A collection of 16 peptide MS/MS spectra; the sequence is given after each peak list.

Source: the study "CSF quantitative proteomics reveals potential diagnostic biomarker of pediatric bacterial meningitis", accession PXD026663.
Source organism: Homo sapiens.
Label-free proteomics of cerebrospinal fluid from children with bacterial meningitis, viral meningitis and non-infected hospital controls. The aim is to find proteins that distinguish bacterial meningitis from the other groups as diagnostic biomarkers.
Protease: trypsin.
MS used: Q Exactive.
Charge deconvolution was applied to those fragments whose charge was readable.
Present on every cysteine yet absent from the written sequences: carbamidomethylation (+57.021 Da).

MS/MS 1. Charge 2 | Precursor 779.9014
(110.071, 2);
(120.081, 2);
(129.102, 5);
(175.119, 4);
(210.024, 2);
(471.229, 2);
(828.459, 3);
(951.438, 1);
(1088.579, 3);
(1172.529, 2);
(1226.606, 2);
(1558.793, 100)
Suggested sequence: AGGREPYPGSAEVIR (prob. 0.90)
Elemental formula: C67H107N21O22
Explained intensity: 90%
Protein's organism: Homo sapiens
What each peak is:
m/z 175.119: y(1)
m/z 471.229: b(5)
m/z 828.459: y(8)
m/z 1088.579: y(10)
m/z 1172.529: b(12)
m/z 1558.793: precursor

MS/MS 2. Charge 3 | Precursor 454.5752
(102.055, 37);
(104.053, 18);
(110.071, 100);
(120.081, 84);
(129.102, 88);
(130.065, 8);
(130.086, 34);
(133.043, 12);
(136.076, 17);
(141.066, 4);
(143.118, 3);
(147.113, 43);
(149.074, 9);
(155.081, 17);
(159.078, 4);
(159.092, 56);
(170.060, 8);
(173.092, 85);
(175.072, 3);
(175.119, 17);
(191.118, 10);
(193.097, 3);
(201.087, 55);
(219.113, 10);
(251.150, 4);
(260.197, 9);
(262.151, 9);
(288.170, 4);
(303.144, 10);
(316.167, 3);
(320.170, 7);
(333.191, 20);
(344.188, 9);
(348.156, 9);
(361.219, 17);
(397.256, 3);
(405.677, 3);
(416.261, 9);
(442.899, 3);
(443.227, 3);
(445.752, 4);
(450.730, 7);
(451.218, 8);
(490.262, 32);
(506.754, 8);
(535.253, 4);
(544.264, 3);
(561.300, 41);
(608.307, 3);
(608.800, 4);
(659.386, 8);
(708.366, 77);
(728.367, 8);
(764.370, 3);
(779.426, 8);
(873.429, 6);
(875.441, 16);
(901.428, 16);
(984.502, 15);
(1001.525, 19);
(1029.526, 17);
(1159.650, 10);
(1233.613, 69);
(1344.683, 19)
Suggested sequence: KYRPAEFHWK (prob. 0.90)
Elemental formula: C66H92N18O14
Explained intensity: 51%
Protein's organism: Homo sapiens
What each peak is:
m/z 102.055: immonium E
m/z 110.071: immonium H
m/z 120.081: immonium F
m/z 129.102: y(1)-H2O
m/z 130.086: y(1)-NH3
m/z 136.076: immonium Y
m/z 147.113: y(1)
m/z 159.092: immonium W
m/z 316.167: y(2)-NH3
m/z 333.191: y(2)
m/z 348.156: int AEF
m/z 506.754: b(8)-NH3^2
m/z 608.307: b(9)^2
m/z 608.800: y(9)-NH3^2
m/z 728.367: b(6)-NH3
m/z 875.441: b(7)-NH3
m/z 1001.525: a(8)
m/z 1029.526: b(8)
m/z 1233.613: y(9)

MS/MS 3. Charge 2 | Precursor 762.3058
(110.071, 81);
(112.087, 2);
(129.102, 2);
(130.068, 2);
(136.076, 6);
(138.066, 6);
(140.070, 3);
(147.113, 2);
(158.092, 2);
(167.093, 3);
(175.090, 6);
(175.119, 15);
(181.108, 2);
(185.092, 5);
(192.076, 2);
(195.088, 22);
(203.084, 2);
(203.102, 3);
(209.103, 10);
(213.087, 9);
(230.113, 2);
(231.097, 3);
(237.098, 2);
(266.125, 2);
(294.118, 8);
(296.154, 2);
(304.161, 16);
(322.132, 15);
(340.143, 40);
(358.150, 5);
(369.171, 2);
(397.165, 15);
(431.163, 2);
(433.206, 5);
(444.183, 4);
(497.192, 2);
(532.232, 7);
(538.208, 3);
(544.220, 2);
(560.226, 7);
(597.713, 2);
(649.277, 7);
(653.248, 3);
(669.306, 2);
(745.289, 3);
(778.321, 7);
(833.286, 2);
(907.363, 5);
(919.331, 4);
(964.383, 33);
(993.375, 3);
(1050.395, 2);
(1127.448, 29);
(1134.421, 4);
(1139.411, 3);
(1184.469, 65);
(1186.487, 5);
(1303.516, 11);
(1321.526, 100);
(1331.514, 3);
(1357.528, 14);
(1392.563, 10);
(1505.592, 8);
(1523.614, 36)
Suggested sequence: MAHGYGEESEEER (prob. 0.99)
Elemental formula: C61H90N18O26S
Explained intensity: 83%
Protein's organism: Homo sapiens
What each peak is:
m/z 110.071: immonium H
m/z 112.087: immonium R-NH3
m/z 136.076: immonium Y
m/z 158.092: y(1)-NH3
m/z 167.093: int HG-CO
m/z 175.090: a(2)
m/z 175.119: y(1)
m/z 181.108: int AH-CO
m/z 195.088: int HG
m/z 203.084: b(2)
m/z 209.103: int AH
m/z 266.125: int AHG
m/z 304.161: y(2)
m/z 322.132: b(3)-H2O
m/z 340.143: b(3)
m/z 358.150: int HGY
m/z 369.171: a(4)
m/z 397.165: b(4)
m/z 433.206: y(3)
m/z 532.232: a(5)
m/z 560.226: b(5)
m/z 649.277: y(5)
m/z 778.321: y(6)
m/z 907.363: y(7)
m/z 964.383: y(8)
m/z 1127.448: y(9)
m/z 1184.469: y(10)
m/z 1303.516: y(11)-H2O
m/z 1321.526: y(11)
m/z 1392.563: y(12)
m/z 1523.614: precursor

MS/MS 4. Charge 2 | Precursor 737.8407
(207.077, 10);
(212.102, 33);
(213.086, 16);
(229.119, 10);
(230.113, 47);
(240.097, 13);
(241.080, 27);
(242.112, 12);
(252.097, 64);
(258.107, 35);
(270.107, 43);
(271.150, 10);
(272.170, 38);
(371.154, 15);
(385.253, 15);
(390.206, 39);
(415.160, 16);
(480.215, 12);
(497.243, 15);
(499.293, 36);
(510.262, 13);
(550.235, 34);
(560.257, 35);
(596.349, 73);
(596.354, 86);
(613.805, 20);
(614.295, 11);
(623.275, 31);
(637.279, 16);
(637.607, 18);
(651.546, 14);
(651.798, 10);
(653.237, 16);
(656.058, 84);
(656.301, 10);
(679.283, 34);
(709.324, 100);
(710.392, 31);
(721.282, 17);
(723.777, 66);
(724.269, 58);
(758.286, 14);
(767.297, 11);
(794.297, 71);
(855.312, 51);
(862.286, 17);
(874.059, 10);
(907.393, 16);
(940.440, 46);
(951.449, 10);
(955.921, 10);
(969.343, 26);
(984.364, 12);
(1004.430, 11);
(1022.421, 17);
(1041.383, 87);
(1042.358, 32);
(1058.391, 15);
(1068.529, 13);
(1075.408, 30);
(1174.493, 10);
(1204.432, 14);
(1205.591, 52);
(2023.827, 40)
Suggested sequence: [Gln->pyro-Glu]-QYTGNSNMPGGLPR (prob. 0.90)
Elemental formula: C62H95N19O21S
Explained intensity: 10%
Protein's organism: Homo sapiens
What each peak is:
m/z 272.170: y(2)
m/z 385.253: y(3)
m/z 415.160: b(4)-H2O
m/z 499.293: y(5)
m/z 596.354: y(6)

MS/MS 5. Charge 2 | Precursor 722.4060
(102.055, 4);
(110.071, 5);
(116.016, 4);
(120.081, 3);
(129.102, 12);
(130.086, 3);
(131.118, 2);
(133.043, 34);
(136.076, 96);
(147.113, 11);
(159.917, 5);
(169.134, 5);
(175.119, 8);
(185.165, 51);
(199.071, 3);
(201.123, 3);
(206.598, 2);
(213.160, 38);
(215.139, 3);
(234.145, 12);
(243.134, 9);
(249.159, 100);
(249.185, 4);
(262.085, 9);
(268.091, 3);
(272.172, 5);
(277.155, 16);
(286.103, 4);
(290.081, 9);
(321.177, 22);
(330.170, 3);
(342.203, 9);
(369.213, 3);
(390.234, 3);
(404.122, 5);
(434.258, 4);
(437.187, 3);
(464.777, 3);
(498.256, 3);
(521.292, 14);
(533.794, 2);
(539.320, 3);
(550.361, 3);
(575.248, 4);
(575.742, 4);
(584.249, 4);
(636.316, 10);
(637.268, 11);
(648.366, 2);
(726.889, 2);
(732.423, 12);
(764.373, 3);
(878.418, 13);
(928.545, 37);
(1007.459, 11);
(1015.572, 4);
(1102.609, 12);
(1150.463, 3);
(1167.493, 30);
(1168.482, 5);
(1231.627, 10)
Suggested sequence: VLESSPVGTAIGSVK (prob. 0.98)
Elemental formula: C63H110N16O22
Explained intensity: 29%
Protein's organism: Homo sapiens
What each peak is:
m/z 102.055: immonium E
m/z 129.102: y(1)-H2O
m/z 130.086: y(1)-NH3
m/z 147.113: y(1)
m/z 185.165: a(2)
m/z 213.160: b(2)
m/z 342.203: b(3)
m/z 390.234: y(4)
m/z 464.777: y(10)^2
m/z 498.256: b(5)-H2O
m/z 539.320: int PVGTAI
m/z 732.423: y(8)
m/z 928.545: y(10)
m/z 1015.572: y(11)
m/z 1102.609: y(12)

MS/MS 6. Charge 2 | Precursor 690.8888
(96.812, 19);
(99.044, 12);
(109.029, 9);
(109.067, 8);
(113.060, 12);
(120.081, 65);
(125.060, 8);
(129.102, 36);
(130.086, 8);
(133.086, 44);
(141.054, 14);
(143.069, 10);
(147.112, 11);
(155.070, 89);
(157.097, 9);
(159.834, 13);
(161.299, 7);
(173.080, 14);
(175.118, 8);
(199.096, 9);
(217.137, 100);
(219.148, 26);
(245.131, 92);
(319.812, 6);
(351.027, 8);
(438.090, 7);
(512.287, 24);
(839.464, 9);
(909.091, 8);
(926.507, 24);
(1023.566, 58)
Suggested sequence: MLLPSGSLFFLR (prob. 0.90)
Elemental formula: C66H105N15O15S
Explained intensity: 50%
What each peak is:
m/z 120.081: immonium F
m/z 175.118: y(1)
m/z 217.137: a(2)
m/z 245.131: b(2)
m/z 512.287: y(9)^2
m/z 839.464: y(7)
m/z 926.507: y(8)
m/z 1023.566: y(9)

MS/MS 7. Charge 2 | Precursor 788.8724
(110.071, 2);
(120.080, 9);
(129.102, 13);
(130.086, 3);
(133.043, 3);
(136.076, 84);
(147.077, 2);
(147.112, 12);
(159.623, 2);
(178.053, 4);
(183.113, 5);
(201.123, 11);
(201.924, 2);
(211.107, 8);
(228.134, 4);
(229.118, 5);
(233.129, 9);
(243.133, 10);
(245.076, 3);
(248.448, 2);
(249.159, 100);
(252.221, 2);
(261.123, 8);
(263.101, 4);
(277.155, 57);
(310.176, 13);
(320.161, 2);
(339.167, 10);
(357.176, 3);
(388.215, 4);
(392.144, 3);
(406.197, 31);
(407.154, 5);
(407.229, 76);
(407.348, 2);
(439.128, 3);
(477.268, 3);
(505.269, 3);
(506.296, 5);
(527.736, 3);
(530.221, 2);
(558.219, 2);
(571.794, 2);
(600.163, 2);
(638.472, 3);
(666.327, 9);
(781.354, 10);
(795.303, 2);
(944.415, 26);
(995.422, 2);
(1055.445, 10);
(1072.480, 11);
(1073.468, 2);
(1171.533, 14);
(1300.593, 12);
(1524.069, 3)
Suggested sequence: YLEVQYDCVPYK (prob. 0.99)
Elemental formula: C73H105N15O22S
Explained intensity: 89%
Protein's organism: Homo sapiens
What each peak is:
m/z 129.102: y(1)-H2O
m/z 130.086: y(1)-NH3
m/z 133.043: immonium C(cam)
m/z 136.076: immonium Y
m/z 147.112: y(1)
m/z 201.123: int EV-CO
m/z 211.107: int EV-H2O
m/z 228.134: int VQ
m/z 229.118: int EV
m/z 233.129: int PY-CO
m/z 243.133: int LE
m/z 249.159: a(2)
m/z 261.123: int PY
m/z 277.155: b(2)
m/z 310.176: y(2)
m/z 339.167: int EVQ-H2O
m/z 357.176: int EVQ
m/z 406.197: b(3)
m/z 407.154: int QYD
m/z 407.229: y(3)
m/z 439.128: int YDC
m/z 477.268: a(4)
m/z 505.269: b(4)
m/z 506.296: y(4)
m/z 527.736: y(8)-H2O^2
m/z 666.327: y(5)
m/z 781.354: y(6)
m/z 944.415: y(7)
m/z 1055.445: y(8)-NH3
m/z 1072.480: y(8)
m/z 1171.533: y(9)
m/z 1300.593: y(10)

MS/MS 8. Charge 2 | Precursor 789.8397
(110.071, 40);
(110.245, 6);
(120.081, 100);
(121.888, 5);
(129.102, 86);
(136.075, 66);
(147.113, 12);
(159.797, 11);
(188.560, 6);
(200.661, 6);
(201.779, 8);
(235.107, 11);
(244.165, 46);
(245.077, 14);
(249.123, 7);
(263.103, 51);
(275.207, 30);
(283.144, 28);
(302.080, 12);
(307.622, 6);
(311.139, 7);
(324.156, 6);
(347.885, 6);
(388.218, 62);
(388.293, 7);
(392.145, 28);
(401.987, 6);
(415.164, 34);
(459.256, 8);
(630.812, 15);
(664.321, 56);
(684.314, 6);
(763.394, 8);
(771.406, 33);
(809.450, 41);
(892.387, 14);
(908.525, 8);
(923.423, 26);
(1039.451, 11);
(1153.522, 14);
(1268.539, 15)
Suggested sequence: YFDTECVPMNFR (prob. 0.90)
Elemental formula: C70H99N17O21S2
Explained intensity: 33%
Protein's organism: Homo sapiens
What each peak is:
m/z 120.081: immonium F
m/z 136.075: immonium Y
m/z 283.144: a(2)
m/z 311.139: b(2)
m/z 664.321: y(5)
m/z 763.394: y(6)
m/z 923.423: y(7)
m/z 1153.522: y(9)
m/z 1268.539: y(10)

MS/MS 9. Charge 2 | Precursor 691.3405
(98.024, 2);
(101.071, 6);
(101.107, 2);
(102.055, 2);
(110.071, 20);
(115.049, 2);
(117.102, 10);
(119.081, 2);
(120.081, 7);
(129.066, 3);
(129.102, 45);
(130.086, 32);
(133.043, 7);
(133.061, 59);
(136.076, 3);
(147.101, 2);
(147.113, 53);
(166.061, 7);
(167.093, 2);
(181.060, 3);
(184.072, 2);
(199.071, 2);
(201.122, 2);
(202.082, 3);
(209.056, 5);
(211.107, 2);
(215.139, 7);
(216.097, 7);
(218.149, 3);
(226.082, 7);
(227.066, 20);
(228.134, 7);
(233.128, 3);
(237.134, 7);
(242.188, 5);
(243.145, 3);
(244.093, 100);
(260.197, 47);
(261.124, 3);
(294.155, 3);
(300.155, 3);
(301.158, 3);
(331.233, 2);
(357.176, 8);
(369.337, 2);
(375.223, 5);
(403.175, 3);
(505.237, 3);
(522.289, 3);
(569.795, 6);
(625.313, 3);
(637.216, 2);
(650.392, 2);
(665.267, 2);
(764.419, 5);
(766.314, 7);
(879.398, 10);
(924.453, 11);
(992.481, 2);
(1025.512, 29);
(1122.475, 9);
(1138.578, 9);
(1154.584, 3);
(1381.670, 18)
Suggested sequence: DQLTCNKFDLK (prob. 0.99)
Elemental formula: C59H96N16O20S
Explained intensity: 71%
Protein's organism: Homo sapiens
What each peak is:
m/z 101.071: immonium Q
m/z 101.107: immonium K
m/z 120.081: immonium F
m/z 129.102: y(1)-H2O
m/z 130.086: y(1)-NH3
m/z 133.043: immonium C(cam)
m/z 147.113: y(1)
m/z 215.139: int LT
m/z 216.097: a(2)
m/z 226.082: b(2)-H2O
m/z 227.066: b(2)-NH3
m/z 242.188: y(2)-H2O
m/z 243.145: int NK
m/z 244.093: b(2)
m/z 260.197: y(2)
m/z 357.176: b(3)
m/z 375.223: y(3)
m/z 403.175: int CNK
m/z 505.237: int NKFD
m/z 522.289: y(4)
m/z 569.795: y(9)^2
m/z 625.313: y(10)-NH3^2
m/z 650.392: y(5)
m/z 764.419: y(6)
m/z 924.453: y(7)
m/z 1025.512: y(8)
m/z 1122.475: b(9)
m/z 1138.578: y(9)
m/z 1381.670: precursor

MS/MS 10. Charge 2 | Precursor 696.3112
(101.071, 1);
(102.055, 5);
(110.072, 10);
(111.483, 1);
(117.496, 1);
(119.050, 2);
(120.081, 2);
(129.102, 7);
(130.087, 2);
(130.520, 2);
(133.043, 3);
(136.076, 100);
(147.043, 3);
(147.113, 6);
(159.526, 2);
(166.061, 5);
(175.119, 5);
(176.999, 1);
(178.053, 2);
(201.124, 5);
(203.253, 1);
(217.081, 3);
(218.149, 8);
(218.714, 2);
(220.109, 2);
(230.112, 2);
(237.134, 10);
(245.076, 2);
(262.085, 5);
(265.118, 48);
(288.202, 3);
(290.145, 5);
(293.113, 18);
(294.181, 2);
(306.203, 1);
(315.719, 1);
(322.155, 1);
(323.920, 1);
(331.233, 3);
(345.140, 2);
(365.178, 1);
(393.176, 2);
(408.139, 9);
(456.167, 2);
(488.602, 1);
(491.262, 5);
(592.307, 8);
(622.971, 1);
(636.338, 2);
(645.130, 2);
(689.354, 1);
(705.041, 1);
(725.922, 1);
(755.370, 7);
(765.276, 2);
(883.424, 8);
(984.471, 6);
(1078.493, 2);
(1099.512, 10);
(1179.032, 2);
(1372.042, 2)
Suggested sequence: YEDTGAYTCIAK (prob. 0.99)
Elemental formula: C60H90N14O22S
Explained intensity: 76%
What each peak is:
m/z 102.055: immonium E
m/z 129.102: y(1)-H2O
m/z 130.087: y(1)-NH3
m/z 133.043: immonium C(cam)
m/z 136.076: immonium Y
m/z 147.113: y(1)
m/z 201.124: y(2)-NH3
m/z 217.081: int DT
m/z 218.149: y(2)
m/z 230.112: int TGA
m/z 245.076: int ED
m/z 262.085: int TC
m/z 265.118: a(2)
m/z 293.113: b(2)
m/z 331.233: y(3)
m/z 345.140: int DTGA
m/z 393.176: int TGAY
m/z 408.139: b(3)
m/z 491.262: y(4)
m/z 592.307: y(5)
m/z 755.370: y(6)
m/z 883.424: y(8)
m/z 984.471: y(9)
m/z 1099.512: y(10)

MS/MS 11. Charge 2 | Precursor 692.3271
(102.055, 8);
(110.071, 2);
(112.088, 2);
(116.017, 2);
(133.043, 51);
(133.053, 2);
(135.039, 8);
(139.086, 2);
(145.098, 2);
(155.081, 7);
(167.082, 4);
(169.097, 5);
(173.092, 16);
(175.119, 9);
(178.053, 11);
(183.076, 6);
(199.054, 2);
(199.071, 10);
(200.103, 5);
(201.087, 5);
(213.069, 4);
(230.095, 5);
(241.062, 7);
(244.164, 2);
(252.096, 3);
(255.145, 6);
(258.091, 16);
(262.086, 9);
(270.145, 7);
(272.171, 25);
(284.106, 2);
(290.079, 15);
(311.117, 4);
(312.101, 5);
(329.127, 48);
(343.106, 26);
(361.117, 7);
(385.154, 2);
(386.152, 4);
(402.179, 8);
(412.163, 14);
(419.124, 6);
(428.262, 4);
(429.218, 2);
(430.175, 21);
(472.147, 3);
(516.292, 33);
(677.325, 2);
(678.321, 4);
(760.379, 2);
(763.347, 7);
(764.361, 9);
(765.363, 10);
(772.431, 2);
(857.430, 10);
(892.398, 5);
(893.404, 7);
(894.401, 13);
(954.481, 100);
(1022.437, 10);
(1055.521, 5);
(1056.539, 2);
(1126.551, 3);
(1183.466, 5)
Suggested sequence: CPATPPTCAPGVR (prob. 0.99)
Elemental formula: C57H94N18O18S2
Explained intensity: 54%
Protein's organism: Homo sapiens
What each peak is:
m/z 112.088: immonium R-NH3
m/z 133.043: a(1)
m/z 145.098: int AT-CO
m/z 155.081: int PG
m/z 169.097: int PA
m/z 173.092: int AT
m/z 175.119: y(1)
m/z 230.095: a(2)
m/z 258.091: b(2)
m/z 262.086: int TC
m/z 270.145: int PAT
m/z 311.117: b(3)-H2O
m/z 329.127: b(3)
m/z 386.152: int CAPG
m/z 402.179: a(4)
m/z 412.163: b(4)-H2O
m/z 428.262: y(4)
m/z 429.218: y(8)^2
m/z 430.175: b(4)
m/z 760.379: y(7)
m/z 857.430: y(8)
m/z 954.481: y(9)
m/z 1055.521: y(10)

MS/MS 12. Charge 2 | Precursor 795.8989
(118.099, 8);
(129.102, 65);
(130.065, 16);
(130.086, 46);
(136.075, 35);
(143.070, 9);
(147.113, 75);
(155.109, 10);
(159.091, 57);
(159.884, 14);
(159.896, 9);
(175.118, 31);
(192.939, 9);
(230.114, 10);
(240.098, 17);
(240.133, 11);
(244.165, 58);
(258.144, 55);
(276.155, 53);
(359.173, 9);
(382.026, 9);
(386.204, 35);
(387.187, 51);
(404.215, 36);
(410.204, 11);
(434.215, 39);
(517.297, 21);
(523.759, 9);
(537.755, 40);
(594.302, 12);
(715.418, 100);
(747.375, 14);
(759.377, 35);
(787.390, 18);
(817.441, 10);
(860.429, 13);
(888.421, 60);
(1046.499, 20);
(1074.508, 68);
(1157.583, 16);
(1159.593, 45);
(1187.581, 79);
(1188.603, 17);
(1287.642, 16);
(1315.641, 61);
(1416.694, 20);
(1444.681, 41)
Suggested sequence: YNRPVEEWLQEK (prob. 0.99)
Elemental formula: C72H107N19O22
Explained intensity: 75%
What each peak is:
m/z 129.102: y(1)-H2O
m/z 130.086: y(1)-NH3
m/z 136.075: immonium Y
m/z 147.113: y(1)
m/z 159.091: immonium W
m/z 258.144: y(2)-H2O
m/z 276.155: y(2)
m/z 386.204: y(3)-H2O
m/z 387.187: y(3)-NH3
m/z 404.215: y(3)
m/z 434.215: b(3)
m/z 517.297: y(4)
m/z 537.755: b(8)^2
m/z 594.302: b(9)^2
m/z 759.377: b(6)
m/z 787.390: precursor-NH3^2
m/z 860.429: a(7)
m/z 888.421: b(7)
m/z 1046.499: a(8)
m/z 1074.508: b(8)
m/z 1157.583: y(9)
m/z 1159.593: a(9)
m/z 1187.581: b(9)
m/z 1287.642: a(10)
m/z 1315.641: b(10)
m/z 1416.694: a(11)
m/z 1444.681: b(11)

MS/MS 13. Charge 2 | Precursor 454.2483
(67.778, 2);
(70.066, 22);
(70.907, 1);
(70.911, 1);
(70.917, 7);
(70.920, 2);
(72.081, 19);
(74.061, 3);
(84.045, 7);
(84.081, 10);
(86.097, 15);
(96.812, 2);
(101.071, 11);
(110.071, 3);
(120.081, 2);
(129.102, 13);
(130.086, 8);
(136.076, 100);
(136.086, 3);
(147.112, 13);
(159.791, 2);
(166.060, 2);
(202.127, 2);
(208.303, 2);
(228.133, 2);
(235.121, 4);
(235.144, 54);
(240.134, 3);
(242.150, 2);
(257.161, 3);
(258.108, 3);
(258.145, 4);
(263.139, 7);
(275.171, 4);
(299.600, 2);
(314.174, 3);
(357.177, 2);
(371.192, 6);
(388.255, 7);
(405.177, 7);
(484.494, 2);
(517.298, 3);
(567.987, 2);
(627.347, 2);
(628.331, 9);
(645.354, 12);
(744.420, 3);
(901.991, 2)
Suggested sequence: YVQELQK (prob. 0.99)
Elemental formula: C41H66N10O13
Explained intensity: 81%
What each peak is:
m/z 72.081: immonium V
m/z 84.045: immonium E-H2O
m/z 84.081: immonium K-NH3
m/z 86.097: immonium L/I
m/z 101.071: immonium Q
m/z 129.102: y(1)-H2O
m/z 130.086: y(1)-NH3
m/z 136.076: immonium Y
m/z 147.112: y(1)
m/z 228.133: int VQ
m/z 235.144: a(2)
m/z 242.150: int LQ
m/z 257.161: y(2)-H2O
m/z 258.108: int QE
m/z 258.145: y(2)-NH3
m/z 263.139: b(2)
m/z 275.171: y(2)
m/z 314.174: y(5)-H2O^2
m/z 357.177: int VQE
m/z 371.192: int QEL
m/z 388.255: y(3)
m/z 517.298: y(4)
m/z 627.347: y(5)-H2O
m/z 628.331: y(5)-NH3
m/z 645.354: y(5)
m/z 744.420: y(6)

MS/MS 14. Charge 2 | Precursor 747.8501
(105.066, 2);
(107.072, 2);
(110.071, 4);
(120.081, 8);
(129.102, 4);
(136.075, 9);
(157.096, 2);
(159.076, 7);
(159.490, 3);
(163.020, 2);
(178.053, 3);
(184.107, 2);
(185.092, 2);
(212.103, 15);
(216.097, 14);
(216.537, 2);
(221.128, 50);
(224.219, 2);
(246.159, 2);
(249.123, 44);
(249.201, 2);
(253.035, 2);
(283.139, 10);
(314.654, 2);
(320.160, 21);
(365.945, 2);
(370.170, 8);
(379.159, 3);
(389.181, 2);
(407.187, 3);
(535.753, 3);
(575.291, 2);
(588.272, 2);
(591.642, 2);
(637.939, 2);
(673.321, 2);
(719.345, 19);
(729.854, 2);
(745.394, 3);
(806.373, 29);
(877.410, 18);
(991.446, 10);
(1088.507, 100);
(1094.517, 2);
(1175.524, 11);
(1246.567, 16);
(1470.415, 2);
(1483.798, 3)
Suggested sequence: TFASPNASGSGNTGAR (prob. 0.99)
Elemental formula: C60H95N21O24
Explained intensity: 87%
Protein's organism: Homo sapiens
What each peak is:
m/z 120.081: immonium F
m/z 157.096: int SP-CO
m/z 159.076: int AS
m/z 184.107: int PN-CO
m/z 185.092: int SP
m/z 212.103: int PN
m/z 216.097: int NT
m/z 221.128: a(2)
m/z 246.159: y(2)
m/z 249.123: b(2)
m/z 283.139: int PNA
m/z 320.160: b(3)
m/z 370.170: int ASPN
m/z 389.181: b(4)-H2O
m/z 407.187: b(4)
m/z 535.753: y(12)-H2O^2
m/z 575.291: y(6)
m/z 588.272: y(13)^2
m/z 719.345: y(8)
m/z 806.373: y(9)
m/z 877.410: y(10)
m/z 991.446: y(11)
m/z 1088.507: y(12)
m/z 1175.524: y(13)
m/z 1246.567: y(14)

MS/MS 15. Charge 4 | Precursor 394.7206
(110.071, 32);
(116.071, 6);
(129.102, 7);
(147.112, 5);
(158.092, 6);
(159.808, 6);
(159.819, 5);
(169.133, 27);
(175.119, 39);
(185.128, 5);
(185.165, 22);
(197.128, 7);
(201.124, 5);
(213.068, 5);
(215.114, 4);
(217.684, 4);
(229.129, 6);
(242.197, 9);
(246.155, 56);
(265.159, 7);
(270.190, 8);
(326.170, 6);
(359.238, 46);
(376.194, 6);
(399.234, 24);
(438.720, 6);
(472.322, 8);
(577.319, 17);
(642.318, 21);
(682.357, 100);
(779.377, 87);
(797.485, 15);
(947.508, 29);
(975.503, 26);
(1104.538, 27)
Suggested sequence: RLEAGDHPVELLAR (prob. 0.99)
Elemental formula: C68H114N22O21
Explained intensity: 71%
Protein's organism: Homo sapiens
What each peak is:
m/z 110.071: immonium H
m/z 158.092: y(1)-NH3
m/z 169.133: int PV-CO
m/z 175.119: y(1)
m/z 185.128: int LA
m/z 197.128: int PV
m/z 229.129: y(2)-NH3
m/z 242.197: a(2)
m/z 246.155: y(2)
m/z 270.190: b(2)
m/z 326.170: int PVE
m/z 359.238: y(3)
m/z 399.234: b(3)
m/z 438.720: b(8)^2
m/z 472.322: y(4)
m/z 642.318: b(6)
m/z 779.377: b(7)
m/z 797.485: y(7)
m/z 947.508: a(9)
m/z 975.503: b(9)
m/z 1104.538: b(10)

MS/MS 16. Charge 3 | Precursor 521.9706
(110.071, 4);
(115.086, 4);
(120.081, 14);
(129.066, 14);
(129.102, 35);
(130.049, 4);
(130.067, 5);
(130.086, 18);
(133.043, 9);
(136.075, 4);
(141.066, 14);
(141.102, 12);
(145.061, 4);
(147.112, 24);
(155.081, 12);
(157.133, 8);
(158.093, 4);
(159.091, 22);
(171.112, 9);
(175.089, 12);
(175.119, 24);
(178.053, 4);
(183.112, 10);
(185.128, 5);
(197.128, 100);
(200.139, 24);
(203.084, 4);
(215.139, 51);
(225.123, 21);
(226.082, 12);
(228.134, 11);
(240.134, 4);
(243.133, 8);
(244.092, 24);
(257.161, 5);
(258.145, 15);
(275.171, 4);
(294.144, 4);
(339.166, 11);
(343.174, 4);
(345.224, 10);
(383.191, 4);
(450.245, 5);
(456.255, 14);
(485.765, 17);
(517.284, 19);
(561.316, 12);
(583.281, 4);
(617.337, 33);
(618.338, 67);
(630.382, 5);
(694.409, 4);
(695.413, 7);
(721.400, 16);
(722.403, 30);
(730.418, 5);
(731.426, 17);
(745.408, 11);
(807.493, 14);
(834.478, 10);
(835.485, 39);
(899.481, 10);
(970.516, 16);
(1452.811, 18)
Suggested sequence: LGERPPALLGSQGLR (prob. 0.90)
Elemental formula: C68H118N22O20
Explained intensity: 13%
Protein's organism: Homo sapiens
What each peak is:
m/z 158.093: y(1)-NH3
m/z 171.112: b(2)
m/z 175.119: y(1)
m/z 345.224: y(3)
m/z 456.255: b(4)
m/z 617.337: y(6)
m/z 721.400: b(7)
m/z 730.418: y(7)
m/z 834.478: b(8)